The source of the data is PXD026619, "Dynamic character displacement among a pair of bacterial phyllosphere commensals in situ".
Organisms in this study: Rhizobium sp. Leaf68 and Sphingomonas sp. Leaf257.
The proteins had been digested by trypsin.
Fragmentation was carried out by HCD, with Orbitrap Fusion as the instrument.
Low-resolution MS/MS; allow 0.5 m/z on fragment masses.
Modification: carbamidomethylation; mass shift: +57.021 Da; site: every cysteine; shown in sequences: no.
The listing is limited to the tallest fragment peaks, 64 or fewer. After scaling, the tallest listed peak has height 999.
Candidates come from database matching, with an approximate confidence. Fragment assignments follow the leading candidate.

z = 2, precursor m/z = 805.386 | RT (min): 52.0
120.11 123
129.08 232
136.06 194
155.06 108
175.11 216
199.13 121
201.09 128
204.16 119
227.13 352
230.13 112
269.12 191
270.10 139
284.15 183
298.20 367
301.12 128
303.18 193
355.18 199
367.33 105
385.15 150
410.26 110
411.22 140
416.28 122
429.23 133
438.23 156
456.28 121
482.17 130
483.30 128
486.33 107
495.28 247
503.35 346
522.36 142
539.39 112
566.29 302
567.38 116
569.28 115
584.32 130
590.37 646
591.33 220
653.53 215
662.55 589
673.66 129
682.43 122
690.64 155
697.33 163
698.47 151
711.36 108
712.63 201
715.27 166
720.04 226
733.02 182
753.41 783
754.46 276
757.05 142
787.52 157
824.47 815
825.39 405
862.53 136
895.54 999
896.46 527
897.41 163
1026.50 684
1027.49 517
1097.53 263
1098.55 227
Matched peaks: 129.08 [b2+], 136.06 [imm(Y)], 175.11 [y1+], 230.13 [b3+], 269.12 [b4-H2O+], 303.18 [y2+], 416.28 [y3+], 486.33 [y4-NH3+], 495.28 [b6-H2O+], 503.35 [y4+], 566.29 [b7-H2O+], 567.38 [b7-H2O+ isotope], 584.32 [b7+], 590.37 [y5+], 591.33 [y5+ isotope], 662.55 [y12++], 697.33 [b8-H2O+], 715.27 [b8+], 753.41 [y6+], 754.46 [y6+ isotope], 824.47 [y7+], 825.39 [y7+ isotope], 895.54 [y8+], 896.46 [y8+ isotope], 1026.50 [y9+], 1027.49 [y9+ isotope], 1097.53 [y10+], 1098.55 [y10+ isotope]
Sequences that fit:
1. GATGPEAMAAYSSIQR	confident
Theoretical neutral mass: 1608.7566 Da | Bond coverage: 13 of 15 | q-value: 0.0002